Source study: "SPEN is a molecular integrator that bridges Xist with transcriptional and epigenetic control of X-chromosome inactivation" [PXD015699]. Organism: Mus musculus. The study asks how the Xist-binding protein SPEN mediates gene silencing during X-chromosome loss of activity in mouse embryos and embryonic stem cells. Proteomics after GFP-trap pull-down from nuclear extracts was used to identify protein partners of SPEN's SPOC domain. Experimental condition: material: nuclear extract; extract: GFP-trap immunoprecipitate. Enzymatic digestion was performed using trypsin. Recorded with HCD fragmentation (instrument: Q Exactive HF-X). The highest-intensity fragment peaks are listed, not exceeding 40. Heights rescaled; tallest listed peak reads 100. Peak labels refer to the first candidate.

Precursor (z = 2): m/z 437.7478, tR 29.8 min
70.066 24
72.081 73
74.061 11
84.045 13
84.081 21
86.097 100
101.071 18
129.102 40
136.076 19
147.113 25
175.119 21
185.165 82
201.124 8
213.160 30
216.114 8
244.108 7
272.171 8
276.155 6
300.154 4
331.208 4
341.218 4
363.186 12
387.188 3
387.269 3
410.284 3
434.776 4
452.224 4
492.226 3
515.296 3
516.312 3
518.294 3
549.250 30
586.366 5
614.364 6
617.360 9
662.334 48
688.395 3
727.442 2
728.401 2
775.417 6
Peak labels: y1 at 147.113; y2 at 276.155; y3 at 363.186; y4 at 492.226; y5 at 549.250; y6 at 662.334; y7 at 775.417; b2 at 213.160; y1-H2O at 129.102; a2 at 185.165; int IGE at 300.154; int IGES at 387.188; imm(V) at 72.081; imm(E-H2O) at 84.045; imm(K-NH3) at 84.081; imm(L/I) at 86.097
Call: VLIGESEK, confident
Mods: none | Calculated monoisotopic mass: 873.4807 Da | Cleavages seen: 7 of 7 | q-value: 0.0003 | Organism: Mus musculus | Measured neutral mass: 873.481 Da | Order taken from the database: none